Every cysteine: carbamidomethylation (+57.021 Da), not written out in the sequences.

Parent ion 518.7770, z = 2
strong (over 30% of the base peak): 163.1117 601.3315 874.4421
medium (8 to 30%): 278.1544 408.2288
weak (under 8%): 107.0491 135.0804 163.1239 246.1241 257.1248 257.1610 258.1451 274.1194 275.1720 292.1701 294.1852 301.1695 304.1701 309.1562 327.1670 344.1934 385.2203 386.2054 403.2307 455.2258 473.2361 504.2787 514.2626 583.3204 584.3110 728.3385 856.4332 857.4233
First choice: IGELGSWFK (possible)
Assigned peaks: [(294.1852, "y2")]

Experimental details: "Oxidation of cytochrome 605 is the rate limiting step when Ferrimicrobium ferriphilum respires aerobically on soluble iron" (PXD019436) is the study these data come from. The sample is from Ferrimicrobium acidiphilum DSM 19497. The sample: run type: fraction series; strain: DSM 19497; material: cells; fraction: basic reverse phase fraction 03. Proteins were proteolysed with trypsin. These are HCD spectra acquired on Orbitrap Fusion.